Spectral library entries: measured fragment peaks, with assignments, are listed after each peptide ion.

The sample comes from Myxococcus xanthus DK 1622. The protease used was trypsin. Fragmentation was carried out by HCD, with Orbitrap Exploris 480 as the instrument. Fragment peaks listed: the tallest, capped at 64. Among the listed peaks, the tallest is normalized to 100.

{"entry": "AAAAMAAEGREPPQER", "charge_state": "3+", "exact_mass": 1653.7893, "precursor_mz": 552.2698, "x": [257.163, 258.146, 267.110, 274.125, 285.156, 313.670, 323.170, 326.147, 340.202, 342.179, 345.163, 382.709, 420.078, 421.222, 422.237, 439.234, 451.712, 466.248, 475.248, 484.750, 487.237, 503.759, 517.760, 524.319, 531.258, 531.935, 534.302, 535.260, 543.298, 543.780, 544.275, 544.752, 546.244, 549.277, 554.312, 584.789, 620.307, 626.328, 667.356, 684.275, 685.828, 686.481, 691.322, 705.372, 721.347, 722.005, 722.865, 756.866, 762.438, 764.413, 792.382, 793.395, 816.380, 821.420, 839.401, 887.416, 891.461, 915.456, 920.426, 949.498, 951.474, 959.436, 968.464, 1674.631], "relInt": [9, 4, 11, 6, 14, 2, 3, 3, 4, 3, 3, 5, 3, 5, 2, 9, 3, 7, 4, 14, 3, 2, 6, 3, 2, 4, 6, 4, 3, 4, 13, 4, 3, 4, 2, 36, 87, 12, 3, 9, 72, 2, 3, 2, 76, 3, 5, 100, 3, 8, 18, 7, 2, 11, 10, 3, 9, 6, 9, 3, 3, 4, 7, 2], "annotation": ["a4", "", "", "", "b4", "y5²⁺", "int. PPQ", "", "", "", "", "", "", "", "", "", "", "", "", "y8²⁺", "b6", "", "", "", "", "", "", "", "", "", "", "", "", "y9²⁺", "", "y10²⁺", "y11²⁺", "y5", "", "", "y12²⁺", "", "", "", "y13²⁺", "", "", "y14²⁺", "", "", "y15²⁺", "", "", "", "", "", "", "", "", "", "y8-NH3", "", "", ""]}
How sure: 0.99

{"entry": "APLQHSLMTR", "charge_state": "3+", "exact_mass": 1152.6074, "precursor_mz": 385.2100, "x": [255.147, 272.172, 276.170, 276.666, 282.148, 285.672, 287.172, 305.182, 312.166, 327.204, 329.193, 335.206, 339.202, 351.705, 355.527, 360.206, 360.710, 361.531, 363.693, 370.174, 372.693, 373.199, 388.184, 404.250, 407.207, 427.719, 428.213, 436.725, 442.278, 444.256, 444.748, 452.760, 453.260, 475.747, 484.259, 491.294, 493.266, 501.271, 508.255, 520.290, 526.795, 541.792, 547.289, 552.325, 553.310, 570.336, 601.334, 607.320, 616.316, 617.306, 620.338, 621.343, 634.321, 635.323, 648.338, 669.404, 730.398, 744.382, 747.406, 748.401, 749.413, 776.415, 777.418, 872.449], "relInt": [5, 7, 12, 22, 5, 4, 5, 50, 6, 13, 37, 3, 4, 5, 12, 7, 11, 28, 4, 5, 15, 6, 5, 36, 14, 8, 9, 4, 40, 4, 3, 4, 15, 4, 7, 4, 13, 7, 5, 10, 23, 9, 4, 6, 15, 100, 3, 17, 4, 6, 6, 8, 11, 13, 4, 17, 4, 19, 7, 10, 6, 16, 27, 5], "annotation": ["", "", "y2", "", "", "", "", "", "", "", "", "", "int. PLQ", "", "", "", "", "y9³⁺", "y6-H2O²⁺", "", "y6²⁺", "", "", "", "y3", "y7-H2O²⁺", "y7-NH3²⁺", "y7²⁺", "", "", "", "", "", "", "y8-H2O²⁺", "", "y8²⁺", "", "", "y4", "", "y9²⁺", "b5", "", "", "", "", "y5", "b6-H2O", "b6-NH3", "", "", "b6", "", "", "", "b7-NH3", "y6", "b7", "", "", "", "", "y7"]}
How sure: 0.99

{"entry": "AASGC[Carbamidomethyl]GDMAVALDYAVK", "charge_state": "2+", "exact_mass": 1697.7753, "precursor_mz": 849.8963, "x": [258.109, 286.141, 304.160, 361.244, 389.183, 460.313, 476.231, 480.286, 506.262, 520.313, 521.319, 547.266, 584.312, 592.351, 595.308, 648.308, 686.362, 708.394, 730.854, 761.400, 762.417, 766.382, 779.431, 780.398, 788.394, 810.484, 831.444, 832.428, 836.933, 840.895, 841.386, 841.914, 861.450, 874.485, 875.476, 878.500, 896.972, 949.538, 961.497, 972.571, 987.558, 988.506, 991.421, 997.021, 1009.444, 1010.464, 1047.536, 1080.576, 1081.557, 1083.056, 1111.572, 1112.046, 1132.604, 1167.086, 1172.592, 1176.086, 1195.612, 1252.628, 1258.608, 1342.733, 1371.708, 1412.661, 1456.790, 1469.687], "relInt": [11, 12, 11, 23, 22, 18, 13, 21, 31, 18, 33, 12, 10, 16, 19, 37, 25, 18, 20, 38, 12, 11, 60, 43, 12, 12, 43, 98, 23, 13, 11, 12, 15, 25, 12, 43, 21, 45, 25, 15, 14, 13, 12, 31, 21, 13, 36, 31, 15, 15, 49, 21, 22, 19, 12, 100, 14, 50, 10, 49, 14, 12, 19, 15], "annotation": ["", "", "", "", "", "", "", "y4", "", "", "", "", "", "", "y5", "", "", "y6", "", "", "", "", "y7", "", "", "", "", "", "", "precursor-H2O²⁺", "precursor-NH3²⁺", "", "", "", "", "y8", "", "y9", "", "", "", "", "", "", "", "", "", "y10", "", "", "", "", "", "", "", "", "y11", "y12", "", "", "", "y13", "", "y14"]}
How sure: 0.99